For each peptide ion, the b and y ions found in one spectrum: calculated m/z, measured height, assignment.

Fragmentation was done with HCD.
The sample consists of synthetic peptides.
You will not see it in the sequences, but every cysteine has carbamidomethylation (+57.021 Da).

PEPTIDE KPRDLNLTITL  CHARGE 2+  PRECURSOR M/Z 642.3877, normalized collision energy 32
<pre>
132.102 ... 11 y1+
226.155 ... 1 b2+
233.150 ... 79 y2+
346.234 ... 4 y3+
362.709 ... 6 b6++
382.256 ... 1 b3+
419.251 ... 27 b7++
469.775 ... 100 b8++
497.283 ... 5 b4+
526.317 ... 48 b9++
576.840 ... 21 b10++
610.367 ... 4 b5+
724.410 ... 14 b6+
837.494 ... 27 b7+
938.542 ... 50 b8+
1051.626 ... 46 b9+
1152.674 ... 1 b10+
1155.673 ... 4 y10+
</pre>

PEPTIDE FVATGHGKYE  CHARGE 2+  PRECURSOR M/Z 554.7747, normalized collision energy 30
<pre>
148.060 ... 10 y1+
247.144 ... 72 b2+
311.124 ... 26 y2+
317.153 ... 4 y5++
318.181 ... 18 b3+
345.664 ... 7 y6++
396.188 ... 10 y7++
399.716 ... 3 b8++
419.229 ... 5 b4+
431.706 ... 53 y8++
439.219 ... 6 y3+
481.248 ... 28 b9++
496.240 ... 12 y4+
613.309 ... 7 b6+
633.299 ... 14 y5+
690.321 ... 22 y6+
791.368 ... 30 y7+
798.426 ... 11 b8+
862.405 ... 100 y8+
961.474 ... 6 y9+
</pre>

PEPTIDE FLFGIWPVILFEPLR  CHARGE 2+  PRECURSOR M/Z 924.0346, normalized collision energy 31
<pre>
175.119 ... 7 y1+
261.160 ... 19 b2+
385.256 ... 16 y3+
408.228 ... 4 b3+
465.250 ... 16 b4+
514.298 ... 6 y4+
542.332 ... 1 y9++
578.334 ... 4 b5+
635.371 ... 2 y10++
661.367 ... 7 y5+
720.424 ... 4 y12++
764.413 ... 5 b6+
774.451 ... 12 y6+
887.535 ... 9 y7+
986.603 ... 8 y8+
1083.656 ... 100 y9+
1269.735 ... 54 y10+
1382.819 ... 4 y11+
1439.841 ... 10 y12+
1586.909 ... 4 y13+
</pre>

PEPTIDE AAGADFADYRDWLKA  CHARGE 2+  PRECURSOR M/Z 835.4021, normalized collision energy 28
<pre>
136.074 ... 4 immonium Y
143.081 ... 15 b2+
200.103 ... 34 b3+
218.150 ... 100 y2+
271.140 ... 18 b4+
331.234 ... 16 y3+
386.167 ... 36 b5+
476.256 ... 4 y7++
517.313 ... 23 y4+
533.235 ... 21 b6+
604.273 ... 10 b7+
632.340 ... 5 y5+
642.822 ... 36 y10++
670.289 ... 13 b12++
700.336 ... 18 y11++
719.299 ... 16 b8+
726.831 ... 16 b13++
735.854 ... 8 y12++
764.365 ... 70 y13++
788.441 ... 10 y6+
790.878 ... 24 b14++
799.884 ... 42 y14++
951.505 ... 50 y7+
1038.464 ... 6 b10+
1066.532 ... 29 y8+
1137.569 ... 36 y9+
1153.491 ... 34 b11+
1284.637 ... 30 y10+
1339.570 ... 33 b12+
1399.664 ... 24 y11+
1452.654 ... 94 b13+
1527.723 ... 9 y13+
</pre>

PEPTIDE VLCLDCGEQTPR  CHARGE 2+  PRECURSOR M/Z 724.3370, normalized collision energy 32
<pre>
175.119 ... 5 y1+
213.160 ... 20 b2+
272.172 ... 28 y2+
373.190 ... 26 b3+
424.190 ... 2 y7++
501.278 ... 14 y4+
538.245 ... 2 y9++
601.301 ... 2 b5+
618.261 ... 9 y10++
630.321 ... 7 y5+
674.803 ... 1 y11++
687.342 ... 30 y6+
847.373 ... 59 y7+
962.400 ... 100 y8+
1075.484 ... 63 y9+
1235.514 ... 63 y10+
1348.598 ... 3 y11+
</pre>

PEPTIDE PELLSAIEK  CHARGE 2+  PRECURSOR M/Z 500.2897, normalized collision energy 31
<pre>
147.113 ... 20 y1+
227.103 ... 100 b2+
276.155 ... 20 y2+
340.187 ... 36 b3+
389.239 ... 12 y3+
453.271 ... 7 b4+
460.277 ... 9 y4+
540.303 ... 3 b5+
547.309 ... 38 y5+
611.340 ... 11 b6+
660.393 ... 47 y6+
724.424 ... 3 b7+
773.477 ... 85 y7+
902.519 ... 59 y8+
</pre>

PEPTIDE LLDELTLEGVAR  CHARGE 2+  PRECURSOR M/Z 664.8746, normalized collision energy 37
<pre>
175.119 ... 30 y1+
227.175 ... 32 b2+
246.156 ... 11 y2+
342.202 ... 32 b3+
345.224 ... 4 y3+
402.246 ... 59 y4+
471.245 ... 13 b4+
531.289 ... 38 y5+
644.373 ... 43 y6+
685.377 ... 2 b6+
745.420 ... 100 y7+
858.504 ... 48 y8+
987.547 ... 30 y9+
1102.574 ... 85 y10+
1215.658 ... 9 y11+
</pre>